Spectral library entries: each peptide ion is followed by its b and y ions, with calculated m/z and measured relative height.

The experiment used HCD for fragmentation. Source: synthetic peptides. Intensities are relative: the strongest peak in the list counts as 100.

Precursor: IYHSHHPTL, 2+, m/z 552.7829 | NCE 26
<pre>
233.150=7 <y2>
277.155=10 <b2>
330.202=77 <y3>
388.185=6 <b6(2+)>
414.214=27 <b3>
414.709=100 <y7(2+)>
436.712=6 <b7(2+)>
467.261=13 <y4>
487.236=37 <b8(2+)>
496.241=58 <y8(2+)>
501.246=8 <b4>
604.320=7 <y5>
638.305=14 <b5>
691.352=31 <y6>
775.363=78 <b6>
828.411=38 <y7>
991.474=6 <y8>
</pre>

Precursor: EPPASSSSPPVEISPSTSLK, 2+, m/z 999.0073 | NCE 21
<pre>
147.113=2 <y1>
227.103=3 <b2>
260.197=2 <y2>
347.229=4 <y3>
395.193=2 <b4>
448.277=2 <y4>
482.225=2 <b5>
569.257=3 <b6>
627.851=35 <y12(2+)>
632.361=26 <y6>
656.289=4 <b7>
671.367=1 <y13(2+)>
719.393=38 <y7>
743.321=24 <b8>
801.915=3 <y16(2+)>
832.477=11 <y8>
885.960=20 <y18(2+)>
934.486=6 <y19(2+)>
961.520=18 <y9>
1036.495=2 <b11>
1157.641=9 <y11>
1165.537=2 <b12>
1254.694=100 <y12>
1278.621=4 <b13>
1341.726=18 <y13>
1365.653=2 <b14>
1428.758=11 <y14>
1515.790=9 <y15>
1602.822=4 <y16>
1770.912=4 <y18>
</pre>

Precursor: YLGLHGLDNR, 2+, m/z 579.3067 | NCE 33
<pre>
175.119=7 <y1>
277.155=25 <b2>
289.162=100 <y2>
334.176=50 <b3>
356.180=72 <y6(2+)>
404.189=6 <y3>
412.722=8 <y7(2+)>
441.233=41 <y8(2+)>
447.260=2 <b4>
497.775=29 <y9(2+)>
517.273=7 <y4>
574.294=85 <y5>
584.319=12 <b5>
641.341=3 <b6>
711.353=73 <y6>
754.425=2 <b7>
824.437=7 <y7>
869.452=17 <b8>
881.459=63 <y8>
994.543=5 <y9>
</pre>

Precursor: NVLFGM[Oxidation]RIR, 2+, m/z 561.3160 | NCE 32
<pre>
175.119=45 <y1>
214.119=100 <b2>
288.203=9 <y2>
324.684=1 <y5(2+)>
327.203=40 <b3>
398.218=3 <y6(2+)>
444.304=4 <y3>
454.760=16 <y7(2+)>
474.271=3 <b4>
504.295=5 <y8(2+)>
531.293=2 <b5>
591.340=1 <y4>
648.361=8 <y5>
795.429=15 <y6>
834.429=6 <b7>
908.513=11 <y7>
947.513=7 <b8>
</pre>

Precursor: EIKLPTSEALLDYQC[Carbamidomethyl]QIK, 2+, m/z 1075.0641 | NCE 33
<pre>
147.113=6 <y1>
243.134=12 <b2>
260.197=9 <y2>
371.229=31 <b3>
388.255=6 <y3>
484.313=100 <b4>
548.286=27 <y4>
676.345=18 <y5>
833.411=8 <y14(2+)>
839.408=48 <y6>
881.440=2 <b15(2+)>
889.953=4 <y15(2+)>
954.001=7 <y16(2+)>
954.435=32 <y7>
969.525=3 <b9>
1010.543=3 <y17(2+)>
1067.519=24 <y8>
1082.609=2 <b10>
1180.603=15 <y9>
1195.693=2 <b11>
1251.640=17 <y10>
1310.720=3 <b12>
1380.683=6 <y11>
1467.715=9 <y12>
1568.762=9 <y13>
1665.815=86 <y14>
1778.899=7 <y15>
</pre>

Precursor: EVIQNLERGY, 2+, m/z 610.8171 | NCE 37
<pre>
182.081=6 <y1>
229.118=53 <b2>
239.103=6 <y2>
342.202=3 <b3>
395.204=35 <y3>
440.220=2 <y7(2+)>
524.246=35 <y4>
637.330=38 <y5>
751.373=100 <y6>
879.432=94 <y7>
992.516=54 <y8>
1091.584=2 <y9>
</pre>

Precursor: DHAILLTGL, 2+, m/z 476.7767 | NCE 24
<pre>
132.102=33 <y1>
189.123=100 <y2>
253.093=5 <b2>
290.171=53 <y3>
324.130=12 <b3>
332.195=3 <b6(2+)>
382.719=6 <b7(2+)>
403.255=7 <y4>
411.229=3 <b8(2+)>
437.214=28 <b4>
516.339=2 <y5>
550.298=53 <b5>
663.382=71 <b6>
764.430=46 <b7>
821.452=23 <b8>
</pre>

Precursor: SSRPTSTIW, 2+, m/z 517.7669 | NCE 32
<pre>
205.097=88 <y1>
265.140=1 <b5(2+)>
318.181=9 <y2>
331.172=10 <b3>
359.180=3 <b7(2+)>
415.722=2 <b8(2+)>
529.273=5 <b5>
616.305=6 <b6>
717.353=88 <b7>
830.437=100 <b8>
</pre>

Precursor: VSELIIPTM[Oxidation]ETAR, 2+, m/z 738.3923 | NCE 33
<pre>
175.119=4 <y1>
187.108=9 <b2>
246.156=1 <y2>
316.150=28 <b3>
347.204=4 <y3>
411.195=6 <y7(2+)>
429.234=40 <b4>
467.737=2 <y8(2+)>
476.246=2 <y4>
542.318=17 <b5>
655.403=1 <b6>
724.329=3 <y6>
821.382=100 <y7>
934.466=47 <y8>
1047.550=19 <y9>
1160.634=4 <y10>
1289.677=1 <y11>
</pre>

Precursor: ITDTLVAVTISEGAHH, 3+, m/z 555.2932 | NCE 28
<pre>
156.077=24 <y1>
215.139=54 <b2>
293.136=9 <y2>
319.138=9 <y6(2+)>
330.166=24 <b3>
364.173=4 <y3>
375.680=8 <y7(2+)>
421.194=29 <y4>
426.204=14 <y8(2+)>
431.214=21 <b4>
475.738=8 <y9(2+)>
511.257=10 <y10(2+)>
544.298=9 <b5>
550.237=23 <y5>
560.791=17 <y11(2+)>
617.333=9 <y12(2+)>
637.269=100 <y6>
643.366=13 <b6>
667.857=9 <y13(2+)>
714.403=15 <b7>
725.370=22 <y14(2+)>
750.353=36 <y7>
775.894=21 <y15(2+)>
813.472=6 <b8>
851.401=72 <y8>
914.519=3 <b9>
950.469=28 <y9>
1021.506=48 <y10>
1120.575=14 <y11>
1233.659=1 <y12>
</pre>

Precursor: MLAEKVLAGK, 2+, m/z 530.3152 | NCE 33
<pre>
147.113=18 <y1>
204.134=18 <y2>
244.166=4 <y5(2+)>
245.132=42 <b2>
275.171=18 <y3>
308.213=2 <y6(2+)>
316.169=11 <b3>
372.734=2 <y7(2+)>
388.255=23 <y4>
408.253=28 <y8(2+)>
445.212=4 <b4>
464.795=29 <y9(2+)>
487.324=20 <y5>
573.307=2 <b5>
615.419=23 <y6>
672.375=7 <b6>
744.461=26 <y7>
785.459=4 <b7>
815.499=100 <y8>
856.496=2 <b8>
913.518=2 <b9>
928.583=22 <y9>
</pre>

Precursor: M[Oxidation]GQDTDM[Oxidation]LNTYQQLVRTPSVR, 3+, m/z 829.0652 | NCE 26
<pre>
175.119=6 <y1>
205.064=19 <b2>
333.123=40 <b3>
358.214=5 <y6(2+)>
407.748=6 <y7(2+)>
448.150=25 <b4>
458.272=4 <y4>
464.290=3 <y8(2+)>
528.320=6 <y9(2+)>
549.197=6 <b5>
559.320=3 <y5>
592.349=12 <y10(2+)>
664.224=9 <b6>
673.881=23 <y11(2+)>
724.404=33 <y12(2+)>
781.426=89 <y13(2+)>
811.260=3 <b7>
837.968=61 <y14(2+)>
911.486=46 <y15(2+)>
924.344=3 <b8>
968.999=65 <y16(2+)>
1019.523=61 <y17(2+)>
1038.387=1 <b9>
1077.036=100 <y18(2+)>
1141.066=15 <y19(2+)>
1169.576=20 <y20(2+)>
</pre>

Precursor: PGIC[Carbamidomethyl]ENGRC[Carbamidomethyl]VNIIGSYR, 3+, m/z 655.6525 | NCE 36
<pre>
155.081=70 <b2>
175.119=21 <y1>
268.166=12 <b3>
338.182=3 <y2>
425.214=3 <y3>
428.196=2 <b4>
482.236=32 <y4>
522.721=3 <b9(2+)>
557.239=1 <b5>
572.255=3 <b10(2+)>
595.320=31 <y5>
619.327=3 <y10(2+)>
629.277=18 <b11(2+)>
647.838=8 <y11(2+)>
685.819=2 <b12(2+)>
704.859=28 <y12(2+)>
708.404=9 <y6>
769.381=22 <y13(2+)>
822.447=16 <y7>
849.396=81 <y14(2+)>
905.938=23 <y15(2+)>
921.515=6 <y8>
934.449=100 <y16(2+)>
1081.546=8 <y9>
1257.546=2 <b11>
</pre>

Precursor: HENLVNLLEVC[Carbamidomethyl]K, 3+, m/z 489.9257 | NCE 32
<pre>
147.113=7 <y1>
267.109=12 <b2>
297.156=14 <b5(2+)>
307.143=45 <y2>
324.673=2 <y5(2+)>
354.177=3 <b6(2+)>
381.152=29 <b3>
406.212=28 <y3>
410.719=3 <b7(2+)>
494.236=100 <b4>
535.254=54 <y4>
593.304=29 <b5>
648.339=52 <y5>
707.347=53 <b6>
761.423=11 <y6>
820.431=17 <b7>
875.466=27 <y7>
</pre>